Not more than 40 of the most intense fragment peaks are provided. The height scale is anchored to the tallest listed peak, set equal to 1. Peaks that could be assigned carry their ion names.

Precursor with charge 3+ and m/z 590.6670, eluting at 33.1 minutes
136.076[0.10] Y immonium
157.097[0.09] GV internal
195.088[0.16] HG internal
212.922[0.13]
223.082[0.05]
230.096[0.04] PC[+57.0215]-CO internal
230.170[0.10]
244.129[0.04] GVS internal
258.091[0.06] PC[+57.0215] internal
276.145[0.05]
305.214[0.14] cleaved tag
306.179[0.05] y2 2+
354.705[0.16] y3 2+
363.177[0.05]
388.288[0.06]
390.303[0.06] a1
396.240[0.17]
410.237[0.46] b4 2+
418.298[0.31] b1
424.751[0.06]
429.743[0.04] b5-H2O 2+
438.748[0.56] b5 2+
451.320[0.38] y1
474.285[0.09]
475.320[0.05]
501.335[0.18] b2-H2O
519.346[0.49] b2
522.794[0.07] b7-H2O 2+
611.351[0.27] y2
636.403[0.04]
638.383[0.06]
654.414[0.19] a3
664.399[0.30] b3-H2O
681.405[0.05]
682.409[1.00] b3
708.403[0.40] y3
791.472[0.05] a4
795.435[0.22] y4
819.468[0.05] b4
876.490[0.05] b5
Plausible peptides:
1. [+304.2071]-LTYHGVSPC[+57.0215]K[+304.2071] - high
Modified residues: a TMTpro tag on the N-terminus, carbamidomethylation on C9 and a TMTpro tag on K10
Formula: C67[13C]14H130N16[15N]4O21S
Theoretical neutral mass: 1768.9791 Da
Mass error: +0.0 ppm
Intensity explained: 86%
Bond coverage: 9 of 9
Precursor neutral mass: 1768.979 Da
Order not shown by the fragments: none

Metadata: Organism of origin: Rattus norvegicus. Sample conditions: material: whole brain. Cleavage enzyme: trypsin. Instrument: Orbitrap Fusion; fragmentation: HCD.